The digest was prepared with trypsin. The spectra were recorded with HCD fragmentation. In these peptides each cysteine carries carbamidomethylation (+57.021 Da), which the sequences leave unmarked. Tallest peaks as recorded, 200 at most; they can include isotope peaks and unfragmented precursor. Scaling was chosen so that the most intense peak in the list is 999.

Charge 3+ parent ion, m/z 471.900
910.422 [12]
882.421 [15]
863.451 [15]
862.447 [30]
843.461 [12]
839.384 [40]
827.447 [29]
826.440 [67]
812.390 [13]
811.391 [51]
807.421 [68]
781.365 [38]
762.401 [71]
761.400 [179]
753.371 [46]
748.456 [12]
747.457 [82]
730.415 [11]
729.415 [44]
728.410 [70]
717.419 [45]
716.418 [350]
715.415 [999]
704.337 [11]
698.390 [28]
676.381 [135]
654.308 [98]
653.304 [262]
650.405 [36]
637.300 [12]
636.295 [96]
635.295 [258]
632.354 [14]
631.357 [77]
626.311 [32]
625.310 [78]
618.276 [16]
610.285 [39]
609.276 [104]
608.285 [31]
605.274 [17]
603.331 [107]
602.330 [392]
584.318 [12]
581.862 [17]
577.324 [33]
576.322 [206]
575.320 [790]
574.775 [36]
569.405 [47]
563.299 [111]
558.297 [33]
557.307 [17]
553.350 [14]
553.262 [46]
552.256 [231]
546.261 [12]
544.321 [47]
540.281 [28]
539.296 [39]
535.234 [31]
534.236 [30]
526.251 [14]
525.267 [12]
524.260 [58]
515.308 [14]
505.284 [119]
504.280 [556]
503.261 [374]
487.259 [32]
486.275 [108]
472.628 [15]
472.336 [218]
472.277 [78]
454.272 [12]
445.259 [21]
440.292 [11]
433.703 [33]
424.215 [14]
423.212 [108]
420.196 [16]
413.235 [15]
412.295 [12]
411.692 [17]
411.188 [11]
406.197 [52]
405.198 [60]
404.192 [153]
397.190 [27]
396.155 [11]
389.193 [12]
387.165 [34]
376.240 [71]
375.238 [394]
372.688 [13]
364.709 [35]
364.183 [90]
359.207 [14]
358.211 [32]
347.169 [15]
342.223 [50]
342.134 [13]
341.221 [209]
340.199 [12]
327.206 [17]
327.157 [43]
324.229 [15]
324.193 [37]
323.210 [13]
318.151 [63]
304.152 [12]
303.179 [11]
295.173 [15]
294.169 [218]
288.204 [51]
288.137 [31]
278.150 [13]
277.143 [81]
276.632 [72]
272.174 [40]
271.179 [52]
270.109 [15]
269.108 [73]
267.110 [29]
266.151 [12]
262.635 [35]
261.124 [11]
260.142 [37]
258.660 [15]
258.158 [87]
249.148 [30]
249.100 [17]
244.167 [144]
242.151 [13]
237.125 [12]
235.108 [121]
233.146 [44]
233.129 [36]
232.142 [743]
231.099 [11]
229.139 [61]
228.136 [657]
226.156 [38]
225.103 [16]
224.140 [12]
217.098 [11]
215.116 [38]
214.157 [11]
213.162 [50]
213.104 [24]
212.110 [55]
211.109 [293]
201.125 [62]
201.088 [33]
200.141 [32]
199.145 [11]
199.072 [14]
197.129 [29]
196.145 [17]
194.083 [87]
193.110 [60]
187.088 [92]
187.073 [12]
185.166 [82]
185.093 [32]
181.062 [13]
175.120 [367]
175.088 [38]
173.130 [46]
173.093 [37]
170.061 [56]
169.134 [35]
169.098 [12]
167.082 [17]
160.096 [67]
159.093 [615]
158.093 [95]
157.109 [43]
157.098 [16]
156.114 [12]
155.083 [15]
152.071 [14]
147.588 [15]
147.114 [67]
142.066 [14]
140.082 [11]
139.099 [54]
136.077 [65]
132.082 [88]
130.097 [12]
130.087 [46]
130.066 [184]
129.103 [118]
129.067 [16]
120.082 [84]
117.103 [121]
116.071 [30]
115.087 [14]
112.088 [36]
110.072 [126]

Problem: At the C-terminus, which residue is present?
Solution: Residue: arginine (R).

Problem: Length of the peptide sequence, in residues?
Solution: 11 residues.

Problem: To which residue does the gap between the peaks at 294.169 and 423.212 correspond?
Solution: The peaks are 129.043 apart, matching glutamate (E) with residue mass 129.043.

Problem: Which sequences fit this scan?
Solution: RHEETWAESLR
Posterior probability: 90%

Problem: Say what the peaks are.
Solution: 575.320 y5, 159.093 imm(W), 504.280 y4, 375.238 y3, 175.120 y1, 653.304 b5, 635.295 b5-H2O, 552.256 b4, 294.169 b2, 576.322 y5 iso1, 761.400 y6, 110.072 imm(H), 505.284 y4 iso1, 486.275 y4-H2O, 423.212 b3, 654.308 b5 iso1, 636.295 b5-H2O iso1, 158.093 y1-NH3, 277.143 b2-NH3, 625.310 a5, 276.632 b4^2, 376.240 y3 iso1, 762.401 y6 iso1, 160.096 imm(W) iso1, 318.151 b5-H2O^2, 524.260 a4, 271.179 y2-NH3, 811.391 a6, 288.204 y2, 553.262 b4 iso1, 327.157 b5^2, 157.109 y1-H2O, 839.384 b6, 112.088 imm(R-NH3), 577.324 y5 iso2, 558.297 y5-NH3, 487.259 y4-NH3, 358.211 y3-NH3, 626.311 a5 iso1, 535.234 b4-NH3, 862.447 y7, 557.307 y5-H2O, 420.196 b6^2, 863.451 y7 iso1, 295.173 b2 iso1, 147.588 b2^2, 424.215 b3 iso1, 372.688 y6-NH3^2, 812.390 a6 iso1, 910.422 b7, 525.267 a4 iso1, 637.300 b5-H2O iso2, 411.188 b6-H2O^2, 396.155 internal-HEE

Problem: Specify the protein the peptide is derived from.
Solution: Centrosomal protein of 78 kDa (CEP78, Q5JTW2), residues 207 to 217.